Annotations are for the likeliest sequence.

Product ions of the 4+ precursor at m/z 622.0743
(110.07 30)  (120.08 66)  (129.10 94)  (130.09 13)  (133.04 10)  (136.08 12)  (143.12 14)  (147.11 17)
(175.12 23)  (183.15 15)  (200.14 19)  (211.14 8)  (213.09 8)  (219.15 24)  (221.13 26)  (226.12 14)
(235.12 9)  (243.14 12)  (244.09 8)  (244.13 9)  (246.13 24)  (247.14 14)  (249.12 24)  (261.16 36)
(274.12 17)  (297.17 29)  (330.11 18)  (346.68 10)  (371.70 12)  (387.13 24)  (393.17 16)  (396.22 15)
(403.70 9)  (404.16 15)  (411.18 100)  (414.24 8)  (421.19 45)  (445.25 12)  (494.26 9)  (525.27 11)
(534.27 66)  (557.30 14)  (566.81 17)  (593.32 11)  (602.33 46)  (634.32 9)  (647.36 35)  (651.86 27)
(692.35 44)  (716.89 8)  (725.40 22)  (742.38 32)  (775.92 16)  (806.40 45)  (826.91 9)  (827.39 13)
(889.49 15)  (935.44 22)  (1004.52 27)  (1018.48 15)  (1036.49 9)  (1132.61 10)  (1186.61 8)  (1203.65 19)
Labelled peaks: 147.11: y1; 261.16: y2; 421.19: y3; 534.27: y4; 647.36: y5; 889.49: y7; 445.25: y7^2; 297.17: y7^3; 1004.52: y8; 1132.61: y9; 566.81: y9^2; 1203.65: y10; 602.33: y10^2; 651.86: y11^2; 725.40: y12^2; 775.92: y13^2; 274.12: b2; 411.18: b3; 692.35: b6; 346.68: b6^2; 806.40: b7; 403.70: b7^2; 935.44: b8; 1036.49: b9; 742.38: b19^3; 129.10: y1-H2O; 130.09: y1-NH3; 243.14: y2-H2O; 244.13: y2-NH3; 404.16: y3-NH3; 593.32: y10-H2O^2; 716.89: y12-NH3^2; 393.17: b3-H2O; 1018.48: b9-H2O; 133.04: a1; 246.13: a2; 183.15: int PL-CO; 200.14: int AK; 211.14: int PL; 219.15: int FV-CO; 221.13: int TF-CO; 235.12: int HP; 244.09: int NE; 247.14: int FV; 249.12: int TF; 396.22: int PLAN; 414.24: int VAKD; 525.27: int PLANE; 110.07: Imm-H; 120.08: Imm-F
Plausible peptides:
1. C[+57.0215]LHPLANETFVAKDNKILC[+57.0215]NK	99%
Mods: carbamidomethylation on C1 and carbamidomethylation on C19
Formula: C108H177N31O32S2
Calculated mass: 2484.2617 Da
Error: +2.6 ppm
Explained intensity: 87%
Bond coverage: 16 of 20
From protein: Four and a half LIM domains protein 1 (FHL1, Q13642)
Neutral mass: 2484.268 Da
Order not shown by the fragments: C1-L2, P4-A6, N15-K16

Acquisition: In terms of species, the sample is from Homo sapiens. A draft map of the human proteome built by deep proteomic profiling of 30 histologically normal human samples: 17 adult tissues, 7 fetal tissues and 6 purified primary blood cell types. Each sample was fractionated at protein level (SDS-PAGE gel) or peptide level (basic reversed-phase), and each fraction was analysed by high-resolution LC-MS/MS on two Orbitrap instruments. Sample details: clinical group: histologically normal; time: adult; material: gallbladder; extract: basic reversed-phase peptide fractionation; method: basic reversed-phase fractionation, LTQ Orbitrap Elite; fraction: 15. Digest: trypsin. Peptides were fragmented with HCD.